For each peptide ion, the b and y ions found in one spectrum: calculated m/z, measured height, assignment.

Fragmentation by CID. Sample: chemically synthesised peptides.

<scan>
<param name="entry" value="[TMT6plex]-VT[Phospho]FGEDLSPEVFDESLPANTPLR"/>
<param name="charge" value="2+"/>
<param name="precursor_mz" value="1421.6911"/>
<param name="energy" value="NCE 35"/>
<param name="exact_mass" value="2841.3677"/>
<Mz>486.303 510.253 600.346 657.321 671.383 680.349 714.343 729.883 768.436 794.404 843.385 881.520 886.447 942.989 958.412 968.552 1000.502 1065.023 1071.496 1093.534 1097.595 1158.528 1167.068 1212.622 1255.581 1257.575 1359.690 1384.624 1458.759 1483.692 1587.801 1630.760 1684.854 1745.787 1771.886 1874.830 1884.970 1999.997</Mz>
<RelativeIntensity>0.04 0.04 0.05 0.07 0.04 0.02 0.06 0.04 0.55 0.03 0.10 0.10 0.05 0.05 0.45 0.25 0.11 0.08 0.26 0.20 1.00 0.15 0.13 0.27 0.11 0.10 0.35 0.14 0.18 0.13 0.08 0.12 0.77 0.25 0.35 0.09 0.68 0.15</RelativeIntensity>
<ann>"y4" "b2" "y5" "b3" "y6" "y12²⁺" "b4" "y13²⁺" "y7" "y14²⁺" "b5" "y8" "y16²⁺" "y17²⁺" "b6" "y9" "y18²⁺" "y19²⁺" "b7" "y20²⁺" "y10" "b8" "y21²⁺" "y11" "b9" "y22²⁺" "y12" "b10" "y13" "b11" "y14" "b12" "y15" "b13" "y16" "b14" "y17" "y18"</ann>
</scan>

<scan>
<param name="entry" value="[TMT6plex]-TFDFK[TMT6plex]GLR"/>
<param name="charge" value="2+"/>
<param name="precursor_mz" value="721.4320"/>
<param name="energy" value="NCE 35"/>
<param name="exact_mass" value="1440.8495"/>
<Mz>331.218 345.224 425.279 478.286 482.793 549.323 556.327 577.834 593.313 634.376 702.482 740.382 849.551 964.578 1097.640 1111.646 1154.661 1267.745</Mz>
<RelativeIntensity>0.07 0.03 0.30 0.05 0.08 0.05 0.08 0.04 0.98 0.17 0.05 0.02 1.00 0.08 0.04 0.13 0.04 0.13</RelativeIntensity>
<ann>"b1" "y3" "y5²⁺" "b2" "y6²⁺" "b5²⁺" "y7²⁺" "b6²⁺" "b3" "b7²⁺" "y4" "b4" "y5" "y6" "b5" "y7" "b6" "b7"</ann>
</scan>

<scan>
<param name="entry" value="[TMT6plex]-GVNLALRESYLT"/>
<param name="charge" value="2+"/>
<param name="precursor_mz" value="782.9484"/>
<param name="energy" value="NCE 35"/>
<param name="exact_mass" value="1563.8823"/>
<Mz>287.192 386.260 476.759 477.308 483.245 500.303 533.301 541.830 585.346 590.322 612.288 613.387 639.856 666.877 684.424 723.419 768.389 797.508 881.473 952.510 953.609 1065.594 1082.652 1179.637 1278.705 1332.747</Mz>
<RelativeIntensity>0.20 0.17 0.10 0.27 0.10 0.43 0.27 0.50 0.23 0.07 0.07 0.50 0.07 0.47 1.00 0.20 0.30 0.47 0.13 0.30 0.13 0.67 0.07 0.43 0.10 0.20</RelativeIntensity>
<ann>"b1" "b2" "y8²⁺" "b7²⁺" "y4" "b3" "y9²⁺" "b8²⁺" "b9²⁺" "y10²⁺" "y5" "b4" "y11²⁺" "b10²⁺" "b5" "b11²⁺" "y6" "b6" "y7" "y8" "b7" "y9" "b8" "y10" "y11" "b10"</ann>
</scan>

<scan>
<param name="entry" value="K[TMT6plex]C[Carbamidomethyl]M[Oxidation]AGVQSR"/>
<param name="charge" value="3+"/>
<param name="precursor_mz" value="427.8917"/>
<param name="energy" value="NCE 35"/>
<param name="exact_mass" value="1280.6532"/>
<Mz>175.119 259.652 262.151 273.653 309.172 333.169 368.688 382.690 390.210 397.199 446.733 462.705 489.278 510.762 518.296 546.299 554.278 617.337 665.331 764.372</Mz>
<RelativeIntensity>0.04 0.04 0.08 0.01 0.03 1.00 0.65 0.52 0.32 0.29 0.46 0.03 0.21 0.10 0.62 0.77 0.07 0.50 0.03 0.07</RelativeIntensity>
<ann>"y1" "b2²⁺" "y2" "y5²⁺" "y6²⁺" "b3²⁺" "b4²⁺" "y7²⁺" "y3" "b5²⁺" "b6²⁺" "y8²⁺" "y4" "b7²⁺" "b2" "y5" "b8²⁺" "y6" "b3" "y7"</ann>
</scan>

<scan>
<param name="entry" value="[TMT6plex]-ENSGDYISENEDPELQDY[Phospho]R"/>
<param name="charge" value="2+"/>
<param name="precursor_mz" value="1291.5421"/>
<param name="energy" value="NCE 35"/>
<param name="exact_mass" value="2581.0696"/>
<Mz>418.149 473.256 533.176 560.288 617.309 732.336 774.318 895.399 903.361 983.391 1000.414 1008.484 1095.516 1115.441 1224.558 1244.483 1338.601 1358.526 1467.644 1574.601 1582.671 1687.685 1808.766 1850.748 1921.850</Mz>
<RelativeIntensity>0.07 0.01 0.02 0.02 0.02 0.21 0.08 0.07 0.03 0.03 1.00 0.10 0.02 0.05 0.10 0.07 0.03 0.04 0.06 0.08 0.77 0.01 0.04 0.09 0.02</RelativeIntensity>
<ann>"y2" "b2" "y3" "b3" "b4" "b5" "y5" "b6" "y6" "y15²⁺" "y7" "b7" "b8" "y8" "b9" "y9" "b10" "y10" "b11" "y12" "b12" "y13" "b14" "y14" "b15"</ann>
</scan>

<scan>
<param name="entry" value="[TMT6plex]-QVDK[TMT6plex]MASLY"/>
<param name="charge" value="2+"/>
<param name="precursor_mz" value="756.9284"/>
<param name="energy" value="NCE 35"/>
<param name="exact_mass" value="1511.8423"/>
<Mz>295.165 358.229 457.297 465.295 530.815 566.333 572.324 578.318 584.275 609.849 666.391 929.582 941.533 1056.560 1060.623 1131.660 1155.628 1218.692</Mz>
<RelativeIntensity>0.01 0.14 0.07 0.12 0.31 0.51 0.70 0.02 0.02 1.00 0.89 0.02 0.58 0.11 0.03 0.02 0.16 0.01</RelativeIntensity>
<ann>"y2" "b1" "b2" "b4²⁺" "b5²⁺" "b6²⁺" "b3" "y8²⁺" "y5" "b7²⁺" "b8²⁺" "b4" "y6" "y7" "b5" "b6" "y8" "b7"</ann>
</scan>

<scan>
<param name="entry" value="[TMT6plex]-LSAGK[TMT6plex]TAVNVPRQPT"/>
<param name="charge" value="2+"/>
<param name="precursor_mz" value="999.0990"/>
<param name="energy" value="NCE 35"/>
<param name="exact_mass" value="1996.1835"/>
<Mz>343.254 430.286 501.278 544.347 558.345 593.882 598.331 650.903 697.399 700.437 720.430 748.941 784.460 811.442 827.014 827.976 891.044 910.510 915.603 939.570 981.548 1016.650 1082.595 1087.688 1186.756 1300.799 1399.867 1439.853 1496.920 1567.912 1654.944 1781.080</Mz>
<RelativeIntensity>0.03 0.06 0.05 0.02 0.03 0.03 0.23 0.14 0.12 0.14 0.05 0.03 0.08 0.41 0.31 0.12 1.00 0.17 0.16 0.70 0.55 0.06 0.12 0.09 0.12 0.20 0.30 0.03 0.06 0.05 0.12 0.03</RelativeIntensity>
<ann>"b1" "b2" "y4" "b7²⁺" "b4" "b8²⁺" "y5" "b9²⁺" "y6" "b10²⁺" "y11²⁺" "y12²⁺" "y13²⁺" "y7" "b12²⁺" "y14²⁺" "b13²⁺" "y8" "b5" "b14²⁺" "y9" "b6" "y10" "b7" "b8" "b9" "b10" "y11" "b11" "y13" "y14" "b13"</ann>
</scan>